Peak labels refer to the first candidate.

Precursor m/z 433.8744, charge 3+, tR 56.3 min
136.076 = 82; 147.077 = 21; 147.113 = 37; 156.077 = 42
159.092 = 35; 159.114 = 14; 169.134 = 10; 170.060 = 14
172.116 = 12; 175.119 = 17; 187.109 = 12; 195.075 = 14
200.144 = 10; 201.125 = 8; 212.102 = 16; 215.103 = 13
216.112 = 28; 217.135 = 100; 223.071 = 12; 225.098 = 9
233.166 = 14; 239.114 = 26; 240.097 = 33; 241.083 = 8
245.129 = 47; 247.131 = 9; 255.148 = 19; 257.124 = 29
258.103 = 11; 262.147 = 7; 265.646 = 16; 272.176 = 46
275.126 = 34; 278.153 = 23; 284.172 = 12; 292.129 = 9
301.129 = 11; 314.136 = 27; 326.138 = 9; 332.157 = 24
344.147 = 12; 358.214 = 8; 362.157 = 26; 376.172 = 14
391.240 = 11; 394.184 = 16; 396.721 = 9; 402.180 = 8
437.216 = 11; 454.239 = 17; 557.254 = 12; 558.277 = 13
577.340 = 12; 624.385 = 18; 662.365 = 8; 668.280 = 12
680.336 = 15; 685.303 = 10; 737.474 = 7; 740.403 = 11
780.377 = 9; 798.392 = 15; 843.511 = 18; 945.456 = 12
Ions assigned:
156.08	y1 +H
257.12	y2 +T
394.18	y3 +H
557.25	y4 +Y
685.30	y5 +Q
798.39	y6 +L
945.46	y7 +F
239.11	y2-H2O
376.17	y3-H2O
668.28	y5-NH3
780.38	y6-H2O
240.10	b2-H2O
241.08	b2-NH3
358.21	int(PFL)
402.18	int(YHT)
136.08	Y immonium
Suggested sequence: EQPFLQYHTH
Assignment confidence: 99%
PTMs: none; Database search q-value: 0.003; Measured neutral mass: 1298.601 Da; Order taken from the database: E1-P3

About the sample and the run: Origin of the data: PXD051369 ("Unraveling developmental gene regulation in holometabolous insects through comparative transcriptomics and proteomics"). organism=Bombyx mori. Sample conditions: material: whole animal; time: egg, freshly laid (white); stage: egg. Proteins were subjected to digestion with trypsin. MS/MS on Orbitrap Exploris 480, fragmentation by HCD.